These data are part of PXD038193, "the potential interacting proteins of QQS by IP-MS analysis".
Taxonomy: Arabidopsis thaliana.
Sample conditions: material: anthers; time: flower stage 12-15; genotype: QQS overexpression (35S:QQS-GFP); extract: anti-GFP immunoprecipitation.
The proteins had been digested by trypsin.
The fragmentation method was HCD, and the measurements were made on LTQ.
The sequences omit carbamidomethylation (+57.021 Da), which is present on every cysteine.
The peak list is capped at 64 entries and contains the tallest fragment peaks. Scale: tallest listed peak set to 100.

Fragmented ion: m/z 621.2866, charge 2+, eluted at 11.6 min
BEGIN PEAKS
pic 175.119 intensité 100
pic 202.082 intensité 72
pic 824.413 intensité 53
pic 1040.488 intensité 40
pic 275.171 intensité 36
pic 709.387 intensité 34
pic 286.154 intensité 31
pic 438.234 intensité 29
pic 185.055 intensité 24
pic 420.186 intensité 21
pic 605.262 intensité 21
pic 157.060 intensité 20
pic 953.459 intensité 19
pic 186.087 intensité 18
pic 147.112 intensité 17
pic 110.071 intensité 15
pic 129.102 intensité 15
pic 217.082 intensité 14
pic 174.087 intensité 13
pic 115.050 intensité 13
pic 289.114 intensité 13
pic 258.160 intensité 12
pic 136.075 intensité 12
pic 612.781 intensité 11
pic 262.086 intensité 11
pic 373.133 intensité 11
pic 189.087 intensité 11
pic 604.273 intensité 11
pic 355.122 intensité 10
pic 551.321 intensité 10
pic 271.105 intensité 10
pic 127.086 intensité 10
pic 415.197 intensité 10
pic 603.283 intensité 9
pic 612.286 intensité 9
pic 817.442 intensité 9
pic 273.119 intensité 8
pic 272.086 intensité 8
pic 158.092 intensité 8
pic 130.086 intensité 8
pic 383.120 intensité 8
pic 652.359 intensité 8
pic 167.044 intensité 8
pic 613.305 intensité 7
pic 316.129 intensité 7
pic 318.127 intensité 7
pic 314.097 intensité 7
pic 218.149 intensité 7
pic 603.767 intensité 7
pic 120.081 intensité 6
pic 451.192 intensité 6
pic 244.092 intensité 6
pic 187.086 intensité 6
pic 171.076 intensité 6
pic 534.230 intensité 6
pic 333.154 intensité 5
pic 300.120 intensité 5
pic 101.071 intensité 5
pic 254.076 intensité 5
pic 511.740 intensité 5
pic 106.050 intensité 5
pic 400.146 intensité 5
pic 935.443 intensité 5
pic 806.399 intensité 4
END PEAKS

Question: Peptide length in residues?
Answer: 12 residues in total.

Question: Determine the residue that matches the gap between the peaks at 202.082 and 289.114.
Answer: Between the peaks lies a gap of 87.032, matching serine (S), for which the residue mass is 87.032.

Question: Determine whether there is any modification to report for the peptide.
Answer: Negative.

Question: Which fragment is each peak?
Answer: y1 = 147.112, y2 = 218.149, y3 = 275.171, y4 = 438.234, y5 = 551.321, y6 = 652.359, y7 = 709.387, y8 = 824.413, y9 = 953.459, y10 = 1040.488, b2 = 202.082, b3 = 289.114, y1-H2O = 129.102, y1-NH3 = 130.086, y8-H2O = 806.399, y9-H2O = 935.443, y10-H2O 2+ = 511.740, b2-NH3 = 185.055, b3-H2O = 271.105, b3-NH3 = 272.086, b4-H2O = 400.146, a2 = 174.087, internal SE-CO = 189.087, internal SE = 217.082, immonium Y = 136.075

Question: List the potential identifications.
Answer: SNSEDGTLYGAK
Estimated confidence: confident
Close rivals: none in contention

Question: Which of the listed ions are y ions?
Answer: y1, y2, y3, y4, y5, y6, y7, y8, y9 and y10.

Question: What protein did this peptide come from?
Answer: L-arabinokinase (ARA1, O23461), residues 965 to 976; the same sequence is also encoded elsewhere (other genes: 3).

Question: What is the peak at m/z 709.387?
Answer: The peak at m/z 709.387 belongs to y7, i.e. the last 7 residues (GTLYGAK), charge 1+.